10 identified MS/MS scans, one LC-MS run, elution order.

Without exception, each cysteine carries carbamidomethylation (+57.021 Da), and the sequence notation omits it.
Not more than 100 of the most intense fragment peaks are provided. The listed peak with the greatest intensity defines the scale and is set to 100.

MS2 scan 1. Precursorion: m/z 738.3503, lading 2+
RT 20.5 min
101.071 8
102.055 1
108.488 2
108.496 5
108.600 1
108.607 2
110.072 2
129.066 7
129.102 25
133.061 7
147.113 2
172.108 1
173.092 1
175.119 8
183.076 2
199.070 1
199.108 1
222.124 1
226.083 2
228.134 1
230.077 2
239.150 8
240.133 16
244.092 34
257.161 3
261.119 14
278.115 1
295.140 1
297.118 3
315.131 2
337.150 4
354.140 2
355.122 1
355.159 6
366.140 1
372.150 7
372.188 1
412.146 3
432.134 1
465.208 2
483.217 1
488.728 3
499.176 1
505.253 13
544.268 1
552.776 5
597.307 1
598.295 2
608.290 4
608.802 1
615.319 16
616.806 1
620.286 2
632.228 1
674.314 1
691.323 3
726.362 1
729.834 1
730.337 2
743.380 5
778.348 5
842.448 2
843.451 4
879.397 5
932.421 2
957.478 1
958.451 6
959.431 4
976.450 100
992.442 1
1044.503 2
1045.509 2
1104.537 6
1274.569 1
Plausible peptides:
1. GADQKPTSADCAVR	very strong
Chemical formula: C58H98N20O23S | Theoretical neutral mass: 1474.6834 Da | Mass error: +1.8 ppm | From protein: SURP and G-patch domain-containing protein 2 (SUGP2, Q8IX01)
Labelled peaks: 101.071: a2, 129.066: b2, 175.119: y1, 199.108: int(PT), 226.083: b3-18, 244.092: b3, 257.161: y2-17, 315.131: int(ADQ), 354.140: b4-18, 355.122: b4-17, 372.150: b4, 372.188: int(DQK), 483.217: b5-17, 488.728: y9^2, 505.253: y4, 544.268: y10-17^2, 552.776: y10^2, 608.290: y11-17^2, 616.806: y11^2, 620.286: y5, 674.314: y12^2, 691.323: y6, 729.834: prec-17^2, 730.337: prec-17^2+i, 778.348: y7, 879.397: y8, 958.451: y9-18, 959.431: y9-17, 976.450: y9, 1104.537: y10

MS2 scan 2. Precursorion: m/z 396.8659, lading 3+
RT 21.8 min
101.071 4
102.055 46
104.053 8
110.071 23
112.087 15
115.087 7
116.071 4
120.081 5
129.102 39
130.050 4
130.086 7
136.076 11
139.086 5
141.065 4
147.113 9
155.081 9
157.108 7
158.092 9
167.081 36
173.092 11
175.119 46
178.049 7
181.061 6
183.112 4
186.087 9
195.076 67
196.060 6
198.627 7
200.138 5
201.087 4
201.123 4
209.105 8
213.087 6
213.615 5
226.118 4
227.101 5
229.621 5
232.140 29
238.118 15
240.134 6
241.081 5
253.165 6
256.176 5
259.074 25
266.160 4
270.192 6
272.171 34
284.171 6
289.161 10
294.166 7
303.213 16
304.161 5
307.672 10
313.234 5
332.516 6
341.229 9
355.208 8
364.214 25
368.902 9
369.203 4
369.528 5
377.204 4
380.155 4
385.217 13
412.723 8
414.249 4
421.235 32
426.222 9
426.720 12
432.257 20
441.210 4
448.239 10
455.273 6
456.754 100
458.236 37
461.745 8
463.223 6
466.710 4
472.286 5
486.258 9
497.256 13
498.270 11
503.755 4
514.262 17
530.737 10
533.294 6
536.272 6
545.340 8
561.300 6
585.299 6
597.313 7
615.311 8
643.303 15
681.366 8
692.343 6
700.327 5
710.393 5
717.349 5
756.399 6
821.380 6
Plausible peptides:
1. EM(ox)ANLRPEGR	very strong
Chemical formula: C47H81N17O17S | Theoretical neutral mass: 1187.5717 Da | Mass error: +3.5 ppm | From protein: Rab3 GTPase-activating protein catalytic subunit (RAB3GAP1, Q15042)
Labelled peaks: 102.055: a1, 104.053: imm(M), 112.087: imm(R-17), 157.108: y1-18, 158.092: y1-17, 175.119: y1, 213.087: b2-64, 229.621: y4^2, 232.140: y2, 259.074: b2-18, 307.672: y5^2, 355.208: y6-18^2, 364.214: y6^2, 412.723: y7-17^2, 421.235: y7^2, 441.210: y4-17, 448.239: y8-17^2, 455.273: int(ANLR), 456.754: y8^2, 458.236: y4, 597.313: y5-17, 710.393: y6-17
Likely interfering peptide: RVEEELEKR (3+), giving 256.176: b2, 303.213: y2, 385.217: b3, 432.257: y3, 514.262: b4, 545.340: y4, 643.303: b5

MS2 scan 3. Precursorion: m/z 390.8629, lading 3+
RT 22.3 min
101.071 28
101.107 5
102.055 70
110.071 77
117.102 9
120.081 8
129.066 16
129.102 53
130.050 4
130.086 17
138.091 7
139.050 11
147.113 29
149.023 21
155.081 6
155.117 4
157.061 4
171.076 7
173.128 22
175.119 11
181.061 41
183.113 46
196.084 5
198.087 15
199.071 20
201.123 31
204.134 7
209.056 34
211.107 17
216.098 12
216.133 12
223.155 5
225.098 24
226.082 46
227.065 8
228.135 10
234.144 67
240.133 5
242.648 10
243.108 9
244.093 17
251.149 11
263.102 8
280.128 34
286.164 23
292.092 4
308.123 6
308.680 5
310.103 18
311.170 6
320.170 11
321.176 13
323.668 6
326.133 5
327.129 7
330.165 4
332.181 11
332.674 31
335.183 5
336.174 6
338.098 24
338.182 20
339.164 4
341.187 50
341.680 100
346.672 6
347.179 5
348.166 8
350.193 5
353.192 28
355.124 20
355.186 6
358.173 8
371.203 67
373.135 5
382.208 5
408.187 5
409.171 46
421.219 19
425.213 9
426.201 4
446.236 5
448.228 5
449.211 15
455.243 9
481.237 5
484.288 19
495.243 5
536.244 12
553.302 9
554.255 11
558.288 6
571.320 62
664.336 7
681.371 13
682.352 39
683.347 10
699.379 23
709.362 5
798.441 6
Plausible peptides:
1. ENEVQSLHSK	very strong
Chemical formula: C48H79N15O19 | Theoretical neutral mass: 1169.5677 Da | Mass error: -0.7 ppm | From protein: Kinectin (KTN1, Q86UP2)
Labelled peaks: 101.071: imm(Q), 101.107: imm(K), 102.055: a1, 110.071: imm(H), 129.102: y1-18, 130.086: y1-17, 147.113: y1, 173.128: int(SL-28), 183.113: int(SL-18), 201.123: int(SL), 216.098: a2, 216.133: y2-18, 223.155: int(LH-28), 225.098: int(HS), 226.082: b2-18, 227.065: b2-17, 228.135: int(VQ), 234.144: y2, 242.648: y4^2, 244.093: b2, 251.149: int(LH), 286.164: y5^2, 320.170: int(SLH-18), 338.182: int(SLH), 341.187: y6-18^2, 341.680: y6-17^2, 350.193: y6^2, 353.192: y3-18, 355.124: b3-18, 371.203: y3, 373.135: b3, 425.213: int(SLHS), 455.243: y8-18^2, 484.288: y4, 571.320: y5, 681.371: y6-18, 682.352: y6-17, 699.379: y6, 798.441: y7

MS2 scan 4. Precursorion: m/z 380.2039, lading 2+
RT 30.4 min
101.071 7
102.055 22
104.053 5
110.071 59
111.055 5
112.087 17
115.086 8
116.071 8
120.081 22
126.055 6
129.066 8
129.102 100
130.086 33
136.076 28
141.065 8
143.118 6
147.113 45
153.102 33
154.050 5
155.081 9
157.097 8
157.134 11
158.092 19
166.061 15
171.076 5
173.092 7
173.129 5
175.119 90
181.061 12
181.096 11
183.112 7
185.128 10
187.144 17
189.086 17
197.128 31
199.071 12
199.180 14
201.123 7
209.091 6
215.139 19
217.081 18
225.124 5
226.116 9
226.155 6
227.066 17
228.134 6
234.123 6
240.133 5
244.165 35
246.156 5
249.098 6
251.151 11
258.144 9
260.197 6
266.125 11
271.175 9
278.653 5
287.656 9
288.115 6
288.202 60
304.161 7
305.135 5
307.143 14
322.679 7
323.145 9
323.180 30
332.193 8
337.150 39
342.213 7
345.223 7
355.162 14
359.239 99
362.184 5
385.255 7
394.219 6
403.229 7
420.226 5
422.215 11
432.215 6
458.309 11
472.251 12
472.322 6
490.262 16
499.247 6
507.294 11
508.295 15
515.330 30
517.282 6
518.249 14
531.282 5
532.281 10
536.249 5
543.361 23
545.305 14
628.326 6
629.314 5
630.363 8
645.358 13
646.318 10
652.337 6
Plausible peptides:
1. EDGVALR	very strong
Chemical formula: C31H54N10O12 | Theoretical neutral mass: 758.3923 Da | Mass error: +1.3 ppm | From protein: Transcription factor 4 (TCF4, P15884)
Labelled peaks: 102.055: a1, 112.087: imm(R-17), 158.092: y1-17, 175.119: y1, 217.081: a2, 227.066: b2-18, 228.134: int(GVA), 271.175: y2-17, 288.202: y2, 342.213: y3-17, 359.239: y3, 458.309: y4, 515.330: y5, 630.363: y6

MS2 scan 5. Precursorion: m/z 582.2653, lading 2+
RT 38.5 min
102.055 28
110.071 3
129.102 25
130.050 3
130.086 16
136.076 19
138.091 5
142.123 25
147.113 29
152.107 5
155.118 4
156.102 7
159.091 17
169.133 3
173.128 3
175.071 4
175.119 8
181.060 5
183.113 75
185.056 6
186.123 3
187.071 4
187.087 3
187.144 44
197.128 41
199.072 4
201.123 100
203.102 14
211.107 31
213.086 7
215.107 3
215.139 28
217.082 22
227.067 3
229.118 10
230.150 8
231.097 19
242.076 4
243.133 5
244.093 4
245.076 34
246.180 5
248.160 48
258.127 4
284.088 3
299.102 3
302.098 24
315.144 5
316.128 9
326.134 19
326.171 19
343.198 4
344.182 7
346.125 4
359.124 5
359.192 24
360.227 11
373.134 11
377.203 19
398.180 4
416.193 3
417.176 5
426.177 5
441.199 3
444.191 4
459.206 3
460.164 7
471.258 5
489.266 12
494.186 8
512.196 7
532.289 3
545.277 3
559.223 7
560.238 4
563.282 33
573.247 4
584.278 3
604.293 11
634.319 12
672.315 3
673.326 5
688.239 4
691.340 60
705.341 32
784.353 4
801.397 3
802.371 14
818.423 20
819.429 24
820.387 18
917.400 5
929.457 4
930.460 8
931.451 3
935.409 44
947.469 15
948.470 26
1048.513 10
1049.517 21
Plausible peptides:
1. EVDEGAWETK	very strong
Chemical formula: C50H74N12O20 | Theoretical neutral mass: 1162.5142 Da | Mass error: +1.6 ppm | From protein: Protein LYRIC (MTDH, Q86UE4)
Labelled peaks: 102.055: a1, 129.102: y1-18, 130.086: y1-17, 147.113: y1, 159.091: imm(W), 187.071: int(EG), 201.123: a2, 203.102: int(ET-28), 211.107: b2-18, 213.086: int(ET-18), 217.082: int(DE-28), 227.067: int(DE-18), 229.118: b2, 230.150: y2-18, 231.097: int(ET), 245.076: int(DE), 248.160: y2, 284.088: int(DEG-18), 302.098: int(DEG), 315.144: int(GAW), 316.128: int(WE), 326.134: b3-18, 359.192: y3-18, 373.134: int(DEGA), 377.203: y3, 417.176: int(WET), 444.191: int(EGAW), 459.206: y8-18^2, 512.196: b5-18, 545.277: y4-18, 563.282: y4, 634.319: y5, 673.326: y6-18, 691.340: y6, 802.371: y7-18, 820.387: y7, 917.400: y8-18, 935.409: y8

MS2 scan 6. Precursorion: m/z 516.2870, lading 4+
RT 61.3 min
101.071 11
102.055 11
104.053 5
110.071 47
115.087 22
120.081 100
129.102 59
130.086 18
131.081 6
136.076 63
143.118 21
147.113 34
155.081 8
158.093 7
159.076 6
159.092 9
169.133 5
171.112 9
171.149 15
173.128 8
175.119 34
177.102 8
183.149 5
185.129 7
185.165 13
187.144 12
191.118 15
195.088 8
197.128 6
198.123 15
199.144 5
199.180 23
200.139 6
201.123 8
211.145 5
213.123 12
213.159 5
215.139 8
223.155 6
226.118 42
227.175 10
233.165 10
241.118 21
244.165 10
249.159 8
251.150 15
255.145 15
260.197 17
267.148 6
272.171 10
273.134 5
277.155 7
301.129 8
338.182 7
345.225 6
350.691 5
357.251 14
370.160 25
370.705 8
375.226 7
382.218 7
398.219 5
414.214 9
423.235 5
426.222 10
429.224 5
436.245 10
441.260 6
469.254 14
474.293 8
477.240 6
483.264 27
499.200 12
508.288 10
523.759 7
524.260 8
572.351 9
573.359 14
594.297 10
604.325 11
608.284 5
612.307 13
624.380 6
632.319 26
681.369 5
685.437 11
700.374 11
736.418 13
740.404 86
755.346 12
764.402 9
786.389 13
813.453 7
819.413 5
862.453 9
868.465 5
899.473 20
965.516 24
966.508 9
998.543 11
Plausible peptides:
1. AFLHYPGLVVPQPQRPDK	very strong
Chemical formula: C97H148N26O24 | Theoretical neutral mass: 2061.1160 Da | Mass error: +1.4 ppm | From protein: ETS domain-containing transcription factor ERF (ERF, P50548)
Labelled peaks: 101.071: imm(Q), 110.071: imm(H), 120.081: imm(F), 129.102: y1-18, 130.086: y1-17, 136.076: imm(Y), 147.113: y1, 191.118: a2, 370.705: y6^2, 382.218: int(PQR), 398.219: int(FLH), 414.214: int(LHY), 426.222: y7-17^2, 441.260: a4, 469.254: b4, 483.264: y8^2, 594.297: int(PQRPD), 604.325: a5, 632.319: b5, 740.404: y6, 786.389: b7, 868.465: y7, 899.473: b8, 965.516: y8, 998.543: b9
Likely interfering peptide: KYHISALYVVDLK (3+), giving 260.197: y2, 375.226: y3, 429.224: b3, 474.293: y4, 573.359: y5, 700.374: b6, 736.418: y6

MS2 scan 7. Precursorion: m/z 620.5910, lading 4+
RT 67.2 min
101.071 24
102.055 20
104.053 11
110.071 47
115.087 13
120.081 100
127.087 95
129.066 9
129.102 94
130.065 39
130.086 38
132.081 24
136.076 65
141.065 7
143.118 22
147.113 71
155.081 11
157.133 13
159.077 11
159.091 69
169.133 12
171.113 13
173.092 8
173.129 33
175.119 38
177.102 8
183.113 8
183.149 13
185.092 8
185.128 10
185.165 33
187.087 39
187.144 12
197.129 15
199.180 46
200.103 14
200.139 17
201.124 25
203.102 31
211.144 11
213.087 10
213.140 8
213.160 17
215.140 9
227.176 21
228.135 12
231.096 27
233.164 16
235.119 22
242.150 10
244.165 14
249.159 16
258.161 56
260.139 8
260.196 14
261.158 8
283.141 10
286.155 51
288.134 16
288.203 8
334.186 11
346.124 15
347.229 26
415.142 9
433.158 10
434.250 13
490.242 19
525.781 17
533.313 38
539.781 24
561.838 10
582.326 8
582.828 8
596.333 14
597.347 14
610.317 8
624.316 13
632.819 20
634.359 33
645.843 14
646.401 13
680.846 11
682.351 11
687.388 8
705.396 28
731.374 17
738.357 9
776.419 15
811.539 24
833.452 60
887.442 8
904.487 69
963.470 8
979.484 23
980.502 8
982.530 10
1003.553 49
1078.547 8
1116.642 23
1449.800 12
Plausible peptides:
1. VWTEDSIAKPHVIVAGAATWSIK	very strong
Chemical formula: C115H179N29O32 | Theoretical neutral mass: 2478.3271 Da | Mass error: +3.1 ppm | From protein: N-acetylneuraminate (7)9-O-acetyltransferase (CASD1, Q96PB1)
Labelled peaks: 102.055: imm(E), 110.071: imm(H), 129.102: y1-18, 130.086: y1-17, 147.113: y1, 159.091: imm(W), 200.103: int(AGA), 228.135: int(VAG), 258.161: a2, 260.196: y2, 286.155: b2, 334.186: int(PHV), 346.124: int(TED), 347.229: y3, 433.158: int(TEDS), 434.250: int(AKPH), 533.313: y4, 632.819: b11^2, 634.359: y5, 682.351: b12^2, 687.388: y6-18, 705.396: y6, 833.452: y8, 904.487: y9, 1003.553: y10, 1116.642: y11

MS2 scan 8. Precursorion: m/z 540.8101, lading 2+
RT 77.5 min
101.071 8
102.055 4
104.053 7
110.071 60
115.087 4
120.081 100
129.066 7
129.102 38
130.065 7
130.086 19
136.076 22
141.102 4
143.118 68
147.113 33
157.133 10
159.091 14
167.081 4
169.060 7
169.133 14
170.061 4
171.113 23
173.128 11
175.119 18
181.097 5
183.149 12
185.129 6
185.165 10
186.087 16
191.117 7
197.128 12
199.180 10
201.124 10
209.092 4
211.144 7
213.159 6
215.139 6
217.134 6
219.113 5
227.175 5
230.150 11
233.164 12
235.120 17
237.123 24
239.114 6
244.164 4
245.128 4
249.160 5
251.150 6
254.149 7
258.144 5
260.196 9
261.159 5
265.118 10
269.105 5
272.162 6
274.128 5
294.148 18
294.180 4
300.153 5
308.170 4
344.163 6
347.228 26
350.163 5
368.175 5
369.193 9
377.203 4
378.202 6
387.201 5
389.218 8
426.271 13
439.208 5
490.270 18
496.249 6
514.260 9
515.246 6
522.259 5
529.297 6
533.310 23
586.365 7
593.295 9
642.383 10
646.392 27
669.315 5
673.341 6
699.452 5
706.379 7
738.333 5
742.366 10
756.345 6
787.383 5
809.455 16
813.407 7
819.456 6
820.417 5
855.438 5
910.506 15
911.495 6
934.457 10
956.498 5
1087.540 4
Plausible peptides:
1. GLTYLWSLK	very strong
Chemical formula: C53H81N11O13 | Theoretical neutral mass: 1079.6015 Da | Mass error: +3.8 ppm | From protein: Dual specificity mitogen-activated protein kinase kinase 5 (MAP2K5, Q13163)
Labelled peaks: 129.102: y1-18, 130.086: y1-17, 136.076: imm(Y), 143.118: a2, 147.113: y1, 159.091: imm(W), 171.113: b2, 244.164: a3, 254.149: b3-18, 260.196: y2, 272.162: b3, 347.228: y3, 369.193: int(LWS-18), 378.202: int(LTY), 387.201: int(LWS), 533.310: y4, 646.392: y5, 809.455: y6, 910.506: y7

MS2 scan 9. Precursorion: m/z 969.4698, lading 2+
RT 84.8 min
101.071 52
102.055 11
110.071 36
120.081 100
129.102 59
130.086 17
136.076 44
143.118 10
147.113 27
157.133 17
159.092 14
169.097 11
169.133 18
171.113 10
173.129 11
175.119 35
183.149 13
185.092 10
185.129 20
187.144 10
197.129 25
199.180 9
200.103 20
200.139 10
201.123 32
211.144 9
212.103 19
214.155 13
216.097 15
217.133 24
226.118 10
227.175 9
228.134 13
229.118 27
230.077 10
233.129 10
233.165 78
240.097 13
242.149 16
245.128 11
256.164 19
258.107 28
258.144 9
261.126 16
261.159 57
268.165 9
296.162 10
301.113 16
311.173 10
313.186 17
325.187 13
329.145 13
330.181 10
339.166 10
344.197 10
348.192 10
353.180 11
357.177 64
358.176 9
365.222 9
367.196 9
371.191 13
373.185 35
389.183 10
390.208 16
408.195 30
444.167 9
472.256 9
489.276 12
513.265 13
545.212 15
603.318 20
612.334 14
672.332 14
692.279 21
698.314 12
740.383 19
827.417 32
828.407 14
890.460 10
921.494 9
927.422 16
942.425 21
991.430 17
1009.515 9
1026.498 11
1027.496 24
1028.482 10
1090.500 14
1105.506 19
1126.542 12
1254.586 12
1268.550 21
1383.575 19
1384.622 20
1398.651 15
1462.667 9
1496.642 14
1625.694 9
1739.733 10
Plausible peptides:
1. FIM(ox)LYQVTEVYEQMK	very strong
Chemical formula: C89H136N18O26S2 | Theoretical neutral mass: 1936.9315 Da | Mass error: -3.3 ppm | From protein: Inactive ubiquitin thioesterase OTULINL (OTULINL, Q9NUU6)
Labelled peaks: 101.071: imm(Q), 102.055: imm(E), 120.081: imm(F), 129.102: y1-18, 130.086: y1-17, 136.076: imm(Y), 147.113: y1, 233.165: a2, 261.126: y2-17, 261.159: b2, 344.197: b3-64, 389.183: y3-17, 408.195: b3, 698.314: y5, 1126.542: y9, 1254.586: y10

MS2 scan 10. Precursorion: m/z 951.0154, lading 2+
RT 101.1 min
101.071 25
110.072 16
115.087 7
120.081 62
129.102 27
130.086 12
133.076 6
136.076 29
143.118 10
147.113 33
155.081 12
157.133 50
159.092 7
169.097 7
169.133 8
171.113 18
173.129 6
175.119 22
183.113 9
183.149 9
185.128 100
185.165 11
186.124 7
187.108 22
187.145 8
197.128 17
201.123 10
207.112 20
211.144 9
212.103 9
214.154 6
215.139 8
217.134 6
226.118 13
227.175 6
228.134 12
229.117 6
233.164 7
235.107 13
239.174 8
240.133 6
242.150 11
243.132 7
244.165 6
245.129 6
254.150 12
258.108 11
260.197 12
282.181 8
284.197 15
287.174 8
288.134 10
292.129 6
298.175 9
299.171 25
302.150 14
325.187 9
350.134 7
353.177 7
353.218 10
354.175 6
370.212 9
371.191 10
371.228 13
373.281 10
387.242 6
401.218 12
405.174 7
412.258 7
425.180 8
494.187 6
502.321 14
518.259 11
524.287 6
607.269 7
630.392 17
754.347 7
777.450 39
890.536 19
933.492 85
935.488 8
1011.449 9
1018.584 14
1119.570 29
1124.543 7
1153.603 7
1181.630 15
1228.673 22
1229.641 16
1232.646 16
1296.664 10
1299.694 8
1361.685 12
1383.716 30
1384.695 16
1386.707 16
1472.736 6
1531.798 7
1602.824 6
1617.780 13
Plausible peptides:
1. ALVSFSDYQIFQELIK	strong
Chemical formula: C90H137N19O26 | Theoretical neutral mass: 1899.9982 Da | Mass error: +9.5 ppm | From protein: DNA-directed RNA polymerase I subunit RPA2 (POLR1B, Q9H9Y6)
Labelled peaks: 101.071: imm(Q), 120.081: imm(F), 129.102: y1-18, 130.086: y1-17, 136.076: imm(Y), 147.113: y1, 157.133: a2, 185.128: b2, 260.197: y2, 284.197: b3, 350.134: int(FSD), 353.218: b4-18, 371.191: int(QEL), 371.228: b4, 373.281: y3, 405.174: int(FQE), 494.187: int(SDYQ), 502.321: y4, 518.259: int(IFQE), 777.450: y6, 890.536: y7, 1018.584: y8, 1383.716: y11

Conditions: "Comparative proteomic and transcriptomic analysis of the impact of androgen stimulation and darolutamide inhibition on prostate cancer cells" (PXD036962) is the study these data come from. The biological source of the sample is Homo sapiens. The sample: strain: VCaP; material: prostate cancer cell line. Protease: trypsin. The measurements used Q Exactive Plus as the mass spectrometer and HCD for fragmentation.